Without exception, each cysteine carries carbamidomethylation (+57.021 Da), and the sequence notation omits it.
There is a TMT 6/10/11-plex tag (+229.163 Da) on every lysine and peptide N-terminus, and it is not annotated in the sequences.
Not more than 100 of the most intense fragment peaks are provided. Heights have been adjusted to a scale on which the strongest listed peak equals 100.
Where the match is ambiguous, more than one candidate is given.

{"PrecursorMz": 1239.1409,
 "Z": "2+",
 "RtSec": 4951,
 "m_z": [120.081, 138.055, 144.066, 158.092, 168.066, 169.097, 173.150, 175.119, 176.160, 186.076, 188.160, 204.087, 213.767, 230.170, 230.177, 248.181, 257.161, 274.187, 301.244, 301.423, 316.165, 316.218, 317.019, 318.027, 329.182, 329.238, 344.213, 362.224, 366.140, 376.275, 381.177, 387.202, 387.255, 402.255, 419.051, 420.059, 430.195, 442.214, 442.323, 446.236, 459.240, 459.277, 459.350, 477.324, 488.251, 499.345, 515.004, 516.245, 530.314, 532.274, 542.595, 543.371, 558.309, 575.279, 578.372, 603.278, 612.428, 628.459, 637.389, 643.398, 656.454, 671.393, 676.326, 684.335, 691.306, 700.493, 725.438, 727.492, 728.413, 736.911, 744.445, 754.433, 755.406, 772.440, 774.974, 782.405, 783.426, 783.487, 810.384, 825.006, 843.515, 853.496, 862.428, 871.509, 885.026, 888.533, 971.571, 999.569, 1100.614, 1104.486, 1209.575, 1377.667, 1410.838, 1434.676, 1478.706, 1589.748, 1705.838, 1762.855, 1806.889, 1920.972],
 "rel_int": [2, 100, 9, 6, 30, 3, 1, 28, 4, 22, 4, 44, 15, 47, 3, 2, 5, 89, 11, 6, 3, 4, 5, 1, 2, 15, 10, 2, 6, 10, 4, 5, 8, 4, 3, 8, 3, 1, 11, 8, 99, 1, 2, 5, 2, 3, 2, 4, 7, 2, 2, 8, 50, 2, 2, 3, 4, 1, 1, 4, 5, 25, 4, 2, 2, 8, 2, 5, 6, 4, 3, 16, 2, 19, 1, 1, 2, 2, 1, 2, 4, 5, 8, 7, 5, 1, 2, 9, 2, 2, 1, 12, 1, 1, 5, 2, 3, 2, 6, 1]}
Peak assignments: b2 at 459.240; y2 at 274.187; b3 at 558.309; intact tag at 230.170; y1 at 175.119; b4 at 671.393; b5 at 772.440; b5-H2O at 754.433; y13 at 1377.667; b1 at 344.213; b7 at 999.569; y8 at 862.428; y4 at 446.236; b6 at 871.509; a3 at 530.314; y17 at 1806.889; y1-NH3 at 158.092; y14 at 1478.706; b6-H2O at 853.496; int. PAFA at 387.202; y2-NH3 at 257.161; int. PAFAE at 516.245; a4 at 643.398; a1 at 316.218; y6 at 676.326; a6 at 843.515; int. PAFAES at 603.278; int. PAF at 316.165; y16 at 1705.838; int. PA at 169.097; a5 at 744.445; b8 at 1100.614; y5 at 575.279; F immonium at 120.081; y15-NH3 at 1589.748; a7 at 971.571; int. TVQ at 329.182; b2-NH3 at 442.214; y11 at 1209.575
Leading candidate: NDVITVQTPAFAESVTEGDVR
How sure: 0.99
PTMs: only the fixed ones | Calculated monoisotopic mass: 2476.2648 Da | Intensity explained: 55% | Organism: Mus musculus | Measured neutral mass: 2476.267 Da

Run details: Source species: Mus musculus. The digestion used trypsin. Mass spectrometer Q Exactive HF, fragmentation HCD.